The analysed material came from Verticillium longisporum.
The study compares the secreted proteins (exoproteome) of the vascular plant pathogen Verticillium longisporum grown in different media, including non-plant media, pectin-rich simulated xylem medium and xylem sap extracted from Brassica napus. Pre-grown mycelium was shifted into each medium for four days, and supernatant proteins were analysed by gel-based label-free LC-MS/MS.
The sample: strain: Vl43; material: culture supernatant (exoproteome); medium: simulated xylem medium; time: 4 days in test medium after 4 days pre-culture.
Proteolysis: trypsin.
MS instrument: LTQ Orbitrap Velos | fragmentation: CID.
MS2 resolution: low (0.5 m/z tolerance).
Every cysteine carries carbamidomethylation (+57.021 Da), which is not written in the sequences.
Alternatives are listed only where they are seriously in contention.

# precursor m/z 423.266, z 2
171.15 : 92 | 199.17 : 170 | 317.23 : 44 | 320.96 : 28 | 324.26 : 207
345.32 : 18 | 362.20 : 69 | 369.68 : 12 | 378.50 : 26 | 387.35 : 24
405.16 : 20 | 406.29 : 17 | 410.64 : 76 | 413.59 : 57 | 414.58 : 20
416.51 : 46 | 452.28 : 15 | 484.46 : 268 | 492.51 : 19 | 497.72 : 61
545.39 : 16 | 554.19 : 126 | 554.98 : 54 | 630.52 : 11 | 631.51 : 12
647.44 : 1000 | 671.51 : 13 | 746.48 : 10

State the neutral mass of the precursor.
844.517 Da; that is (m/z − 1.00728) times 2.

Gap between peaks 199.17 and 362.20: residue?
For a gap of 163.03, the match is tyrosine (Y), with residue mass 163.06.

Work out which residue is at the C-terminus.
That is arginine (R).

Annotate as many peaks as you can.
y3 +VLR 387.35; y4 +P 484.46; y5 +Y 647.44; y5++ 324.26; b2 +VV 199.17; b3 +Y 362.20; b6 +PVL 671.51; a2 171.15

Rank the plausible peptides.
* VVYPVLR | 99%

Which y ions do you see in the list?
y3, y4 and y5.